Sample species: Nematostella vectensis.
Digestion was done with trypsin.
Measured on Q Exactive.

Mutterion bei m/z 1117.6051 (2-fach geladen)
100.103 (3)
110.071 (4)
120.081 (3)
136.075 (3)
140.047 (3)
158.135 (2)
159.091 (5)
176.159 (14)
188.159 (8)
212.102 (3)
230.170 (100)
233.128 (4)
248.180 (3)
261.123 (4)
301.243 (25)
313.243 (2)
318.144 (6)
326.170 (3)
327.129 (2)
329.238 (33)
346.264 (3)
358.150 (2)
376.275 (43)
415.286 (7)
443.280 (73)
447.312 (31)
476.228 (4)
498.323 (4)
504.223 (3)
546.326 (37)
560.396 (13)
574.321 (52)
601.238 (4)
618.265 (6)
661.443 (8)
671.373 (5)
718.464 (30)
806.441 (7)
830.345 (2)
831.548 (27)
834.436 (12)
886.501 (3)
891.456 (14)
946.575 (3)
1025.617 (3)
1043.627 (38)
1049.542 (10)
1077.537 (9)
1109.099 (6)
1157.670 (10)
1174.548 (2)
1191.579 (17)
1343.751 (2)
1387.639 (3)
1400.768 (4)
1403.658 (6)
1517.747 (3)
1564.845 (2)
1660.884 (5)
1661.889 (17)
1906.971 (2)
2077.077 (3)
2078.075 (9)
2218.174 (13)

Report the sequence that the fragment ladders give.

Precursor m/z 1117.6051, charge 2+, neutral mass 2233.196 Da.

The y ions, taken from the C-terminus, build up from water plus a proton (19.018):
y1 376.275: +357.257 = K(+229.16)
y2 447.312: +71.037 = A
y3 560.396: +113.084 = L/I
y4 661.443: +101.047 = T
y5 718.464: +57.021 = G
y6 831.548: +113.084 = L/I
y7 946.575: +115.027 = D
y8 1043.627: +97.052 = P
y9 1157.670: +114.043 = N
y10 1343.751: +186.081 = W
y11 1400.768: +57.017 = G
y13 1660.884: +260.116 = a gap that could be L/I + M(+15.99), or P + Y
MH+ minus the last y ion: 573.32 = a gap, not read here

From a start of one proton (1.007), the b ions read from the N-terminal end:
b1 329.238: +328.231 = V with the terminal +229.16
b2 443.280: +114.042 = N
b3 574.321: +131.041 = M
b4 671.373: +97.052 = P
b5 834.436: +163.063 = Y
b6 891.456: +57.020 = G
b7 1077.537: +186.081 = W
b8 1191.579: +114.042 = N
b10 1403.658: +212.079 = a gap that could be D + P

matched_peptide = (tmt)-VNMPYGWNPDIGTLAK(tmt); calculated_mass = 2233.197 Da. Caveat: nothing in these steps tells L from I.

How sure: 99%
Peak assignments:
ion	m/z
intact tag	230.170
b2	443.280
b3	574.321
y1	376.275
y8	1043.627
a3	546.326
b1	329.238
y2	447.312
y5	718.464
y6	831.548
a1	301.243
b8	1191.579
b6	891.456
y3	560.396
b5	834.436
y9	1157.670
a7	1049.542
b7	1077.537
y4	661.443
a5	806.441
a2	415.286
b10	1403.658
int(PYGWN)	618.265
p-NH3 2+	1109.099
int(PYG)	318.144
Imm-W	159.091
y13	1660.884
b4	671.373
int(PY-CO)	233.128
int(PY)	261.123
y11	1400.768
y8-H2O	1025.617
Imm-Y	136.075
int(PYGW)	504.223
y7	946.575
int(PDI)	326.170
int(NP)	212.102
b8-NH3	1174.548
int(GWN)	358.150
y10	1343.751
int(NPD)	327.129